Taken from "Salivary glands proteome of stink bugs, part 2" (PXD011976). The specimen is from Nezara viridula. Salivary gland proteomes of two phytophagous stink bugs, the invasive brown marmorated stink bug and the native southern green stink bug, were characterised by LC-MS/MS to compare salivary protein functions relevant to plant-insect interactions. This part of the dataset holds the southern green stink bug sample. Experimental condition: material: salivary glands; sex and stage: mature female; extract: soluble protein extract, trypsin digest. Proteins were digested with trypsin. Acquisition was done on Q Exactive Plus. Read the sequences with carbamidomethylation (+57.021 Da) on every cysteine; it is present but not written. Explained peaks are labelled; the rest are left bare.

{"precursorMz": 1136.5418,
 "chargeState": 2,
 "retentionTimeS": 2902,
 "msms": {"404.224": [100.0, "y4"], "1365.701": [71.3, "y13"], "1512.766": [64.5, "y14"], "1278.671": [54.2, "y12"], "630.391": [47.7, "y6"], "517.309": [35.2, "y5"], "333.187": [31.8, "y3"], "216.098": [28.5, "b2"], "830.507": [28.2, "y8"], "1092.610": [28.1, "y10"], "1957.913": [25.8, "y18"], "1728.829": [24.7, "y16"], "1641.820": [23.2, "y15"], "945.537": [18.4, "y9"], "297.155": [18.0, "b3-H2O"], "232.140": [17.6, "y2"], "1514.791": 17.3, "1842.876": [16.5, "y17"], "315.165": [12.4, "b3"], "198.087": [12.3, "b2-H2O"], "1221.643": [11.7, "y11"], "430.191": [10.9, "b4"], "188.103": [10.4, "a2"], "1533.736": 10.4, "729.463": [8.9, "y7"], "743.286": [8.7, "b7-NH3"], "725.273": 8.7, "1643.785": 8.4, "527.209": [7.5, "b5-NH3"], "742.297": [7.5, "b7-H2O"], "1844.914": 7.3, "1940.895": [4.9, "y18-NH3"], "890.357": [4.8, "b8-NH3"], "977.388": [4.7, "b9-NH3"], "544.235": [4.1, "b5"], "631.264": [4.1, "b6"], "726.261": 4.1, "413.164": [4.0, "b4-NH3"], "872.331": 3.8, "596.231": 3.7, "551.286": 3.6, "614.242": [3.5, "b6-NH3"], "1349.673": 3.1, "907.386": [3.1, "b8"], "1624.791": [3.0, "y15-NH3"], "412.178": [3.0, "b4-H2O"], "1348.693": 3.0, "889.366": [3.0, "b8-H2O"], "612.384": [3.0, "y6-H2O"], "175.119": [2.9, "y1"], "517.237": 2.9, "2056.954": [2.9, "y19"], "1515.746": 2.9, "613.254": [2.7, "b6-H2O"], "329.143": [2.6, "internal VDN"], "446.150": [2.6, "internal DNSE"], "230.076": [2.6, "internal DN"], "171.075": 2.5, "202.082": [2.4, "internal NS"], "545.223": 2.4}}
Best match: NTVDNSEFSGEFDTVLIATGR
Probability correct: 99%
PTMs: none
Elemental formula: C97H150N26O37
Mass error: +1.6 ppm
Matched intensity: 90%
Protein: thioredoxin-disulfide reductase (NADPH) (NEZAVI_LOCUS10906, A0A9P0MR66)
Measured neutral mass: 2271.069 Da
Order taken from the database: N1-T2